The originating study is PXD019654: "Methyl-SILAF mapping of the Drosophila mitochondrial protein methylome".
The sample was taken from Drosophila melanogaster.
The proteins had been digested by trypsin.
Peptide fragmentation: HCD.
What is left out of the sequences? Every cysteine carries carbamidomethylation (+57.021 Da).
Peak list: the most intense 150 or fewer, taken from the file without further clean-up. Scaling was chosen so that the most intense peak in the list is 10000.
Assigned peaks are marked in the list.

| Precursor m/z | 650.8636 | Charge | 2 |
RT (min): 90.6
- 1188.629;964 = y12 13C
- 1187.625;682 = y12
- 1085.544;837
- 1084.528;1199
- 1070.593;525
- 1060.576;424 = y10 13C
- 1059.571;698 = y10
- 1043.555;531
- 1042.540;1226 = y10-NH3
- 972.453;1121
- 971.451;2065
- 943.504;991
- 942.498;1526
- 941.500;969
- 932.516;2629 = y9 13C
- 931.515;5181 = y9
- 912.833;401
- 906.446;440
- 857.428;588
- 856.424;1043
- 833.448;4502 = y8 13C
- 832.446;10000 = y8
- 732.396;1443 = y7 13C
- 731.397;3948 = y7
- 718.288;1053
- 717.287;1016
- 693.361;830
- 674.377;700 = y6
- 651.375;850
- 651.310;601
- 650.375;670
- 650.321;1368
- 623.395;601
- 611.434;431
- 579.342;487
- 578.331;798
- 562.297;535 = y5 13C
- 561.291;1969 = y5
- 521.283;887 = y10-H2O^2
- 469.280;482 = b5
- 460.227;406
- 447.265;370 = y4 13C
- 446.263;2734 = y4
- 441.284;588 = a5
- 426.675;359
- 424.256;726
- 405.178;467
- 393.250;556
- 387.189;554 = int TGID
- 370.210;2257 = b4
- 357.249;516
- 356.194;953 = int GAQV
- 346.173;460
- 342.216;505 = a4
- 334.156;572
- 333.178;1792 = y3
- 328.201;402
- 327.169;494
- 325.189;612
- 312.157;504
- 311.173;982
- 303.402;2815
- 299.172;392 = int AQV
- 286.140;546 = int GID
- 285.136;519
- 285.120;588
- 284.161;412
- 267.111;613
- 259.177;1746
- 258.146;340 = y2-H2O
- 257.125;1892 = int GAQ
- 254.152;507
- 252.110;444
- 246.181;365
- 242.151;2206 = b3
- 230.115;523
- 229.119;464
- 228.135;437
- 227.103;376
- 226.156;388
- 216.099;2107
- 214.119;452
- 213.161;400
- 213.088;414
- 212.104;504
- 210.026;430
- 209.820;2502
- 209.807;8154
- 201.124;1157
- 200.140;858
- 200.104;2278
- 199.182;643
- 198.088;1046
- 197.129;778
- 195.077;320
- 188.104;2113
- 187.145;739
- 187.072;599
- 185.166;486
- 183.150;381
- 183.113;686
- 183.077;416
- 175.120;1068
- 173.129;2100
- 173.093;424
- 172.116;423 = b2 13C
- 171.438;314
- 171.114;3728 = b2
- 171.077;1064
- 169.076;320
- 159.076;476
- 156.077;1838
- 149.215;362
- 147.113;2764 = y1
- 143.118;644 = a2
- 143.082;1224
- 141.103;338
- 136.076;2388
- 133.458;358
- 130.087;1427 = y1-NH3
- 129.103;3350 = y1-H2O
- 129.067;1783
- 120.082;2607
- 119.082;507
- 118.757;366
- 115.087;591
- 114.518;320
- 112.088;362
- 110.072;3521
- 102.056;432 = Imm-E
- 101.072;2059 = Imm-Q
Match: LGAQVTGIDLGEK, probability 99%
Cleavages seen: 11 of 12
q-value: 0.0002
Organism: Drosophila melanogaster
Order not shown by the fragments: G11-E12